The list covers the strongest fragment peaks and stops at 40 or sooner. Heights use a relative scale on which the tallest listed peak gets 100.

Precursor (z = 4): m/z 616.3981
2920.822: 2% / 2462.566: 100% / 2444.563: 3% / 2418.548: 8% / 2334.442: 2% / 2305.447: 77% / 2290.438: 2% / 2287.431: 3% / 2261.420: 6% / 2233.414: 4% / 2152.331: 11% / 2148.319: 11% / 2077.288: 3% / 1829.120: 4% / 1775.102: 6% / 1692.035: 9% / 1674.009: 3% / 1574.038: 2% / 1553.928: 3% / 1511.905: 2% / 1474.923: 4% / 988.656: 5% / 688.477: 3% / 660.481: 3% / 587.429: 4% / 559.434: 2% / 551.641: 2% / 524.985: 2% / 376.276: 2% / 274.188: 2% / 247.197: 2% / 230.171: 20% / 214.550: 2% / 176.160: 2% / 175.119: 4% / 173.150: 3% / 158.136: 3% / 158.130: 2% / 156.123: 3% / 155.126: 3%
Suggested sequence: [TMT6plex]-K[TMT6plex]TPTSSGK[TMT6plex]PSAK[TMT6plex]K[TMT6plex]
Probability: 90%
Modified residues: a TMT 6/10/11-plex tag on the N-terminus, a TMT 6/10/11-plex tag on K1, a TMT 6/10/11-plex tag on K8, a TMT 6/10/11-plex tag on K12 and a TMT 6/10/11-plex tag on K13 | Error: +1.1 ppm | Matched intensity: 45% | Cleavages seen: 4 of 12 | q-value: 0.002 | Protein's organism: Homo sapiens | Measured neutral mass: 2461.563 Da
Fragment annotation: 230.171 = tag ion, 376.276 = y1, 559.434 = a1, 587.429 = b1, 660.481 = a2, 688.477 = b2, 988.656 = y5, 1474.923 = b8, 1775.102 = y11, 2462.566 = precursor

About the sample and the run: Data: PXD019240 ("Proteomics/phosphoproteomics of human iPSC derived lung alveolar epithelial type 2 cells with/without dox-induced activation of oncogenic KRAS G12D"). Sample from Homo sapiens. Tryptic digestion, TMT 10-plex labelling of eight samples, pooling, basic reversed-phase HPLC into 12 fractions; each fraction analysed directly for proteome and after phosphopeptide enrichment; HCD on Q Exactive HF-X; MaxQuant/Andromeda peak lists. The sample: strain: iPSC line with NKX2-1 GFP and SFTPC tdTomato reporters; material: iPSC-derived alveolar epithelial type 2 cells; genotype: doxycycline-inducible KRAS G12D in AAVS1; extract: phosphopeptide enrichment; tmt mix: doxycycline vs vehicle. The peptides come from proteins digested with trypsin. MS/MS acquired on Q Exactive HF-X. Fragment peaks have been charge-reduced to 1+ wherever their charge could be determined.